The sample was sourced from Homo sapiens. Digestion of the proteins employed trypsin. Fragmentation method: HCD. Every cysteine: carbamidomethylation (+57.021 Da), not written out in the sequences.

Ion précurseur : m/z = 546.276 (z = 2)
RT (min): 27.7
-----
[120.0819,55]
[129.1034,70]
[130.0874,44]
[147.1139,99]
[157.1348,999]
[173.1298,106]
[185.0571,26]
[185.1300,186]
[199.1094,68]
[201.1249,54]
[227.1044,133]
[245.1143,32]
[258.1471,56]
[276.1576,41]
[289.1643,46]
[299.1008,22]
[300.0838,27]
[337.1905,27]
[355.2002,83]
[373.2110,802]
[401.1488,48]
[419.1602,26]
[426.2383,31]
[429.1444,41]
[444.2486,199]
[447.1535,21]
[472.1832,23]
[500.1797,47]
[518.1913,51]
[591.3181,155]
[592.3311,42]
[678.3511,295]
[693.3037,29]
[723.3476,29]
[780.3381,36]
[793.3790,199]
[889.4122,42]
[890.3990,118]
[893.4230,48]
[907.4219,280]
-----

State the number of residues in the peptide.
10 residues long.

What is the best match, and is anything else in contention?
1) AINN[+0.9840]SFAPEK [0.98]

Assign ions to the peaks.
{"120.0819": "immonium F", "129.1034": "y1-H2O", "130.0874": "y1-NH3", "147.1139": "y1", "157.1348": "a2", "185.1300": "b2", "199.1094": "internal PE-CO", "227.1044": "internal PE", "258.1471": "y2-H2O", "276.1576": "y2", "355.2002": "y3-H2O", "373.2110": "y3", "426.2383": "y4-H2O", "444.2486": "y4", "591.3181": "y5", "678.3511": "y6", "793.3790": "y7", "889.4122": "y8-H2O", "890.3990": "y8-NH3", "907.4219": "y8"}

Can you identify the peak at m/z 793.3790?
It is y7 at m/z 793.3790: the last 7 residues (NSFAPEK), charge 1+.

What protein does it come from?
DNA replication ATP-dependent helicase/nuclease DNA2 (DNA2, P51530), residues 169 to 178.

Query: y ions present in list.
y1, y2, y3, y4, y5, y6, y7 and y8.

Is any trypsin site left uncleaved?
No.